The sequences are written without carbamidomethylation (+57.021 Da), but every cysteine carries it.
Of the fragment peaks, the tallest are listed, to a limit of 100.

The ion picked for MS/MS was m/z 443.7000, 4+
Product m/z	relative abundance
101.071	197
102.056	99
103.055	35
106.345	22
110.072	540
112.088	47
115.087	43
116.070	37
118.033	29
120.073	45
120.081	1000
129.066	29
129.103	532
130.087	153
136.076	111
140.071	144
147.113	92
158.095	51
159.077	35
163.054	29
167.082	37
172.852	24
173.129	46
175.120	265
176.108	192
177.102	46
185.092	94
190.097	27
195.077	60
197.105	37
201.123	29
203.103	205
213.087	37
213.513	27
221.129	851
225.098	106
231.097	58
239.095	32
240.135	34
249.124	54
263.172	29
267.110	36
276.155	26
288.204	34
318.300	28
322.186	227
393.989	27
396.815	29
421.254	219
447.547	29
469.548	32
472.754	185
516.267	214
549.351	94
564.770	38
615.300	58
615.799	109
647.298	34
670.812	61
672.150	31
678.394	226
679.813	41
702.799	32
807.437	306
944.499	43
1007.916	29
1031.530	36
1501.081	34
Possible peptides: {"TFTEM[Oxidation]DSHEEKVFR": "fairly confident, 90%"}
PTMs: oxidation on M5 | Elemental formula: C76H114N20O27S | Theoretical neutral mass: 1770.7883 Da | Precursor error: -9.8 ppm | Share of listed intensity explained: 65% | Bond coverage: 10 of 13 | Source protein: Coatomer subunit delta (ARCN1, P48444)
Identified fragments:
F immonium: 120.08
a2: 221.13
H immonium: 110.07
y6: 807.44
y1: 175.12
y2: 322.19
y5: 678.39
y3: 421.25
y8++: 516.27
TE-CO internal: 203.10
y7++: 472.75
SH internal: 225.10
E immonium: 102.06
y4: 549.35
TE internal: 231.10
y10-CH4SO++: 615.30
b2: 249.12
y1-NH3: 158.10
R-NH3 immonium: 112.09
y7: 944.50
y9-H2O++: 564.77
SH-CO internal: 197.11
TE-H2O internal: 213.09
HE internal: 267.11
y8: 1031.53
y10++: 647.30

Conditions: The sample comes from Homo sapiens. The protein sample was treated with trypsin for digestion. Note that fragmentation was by HCD.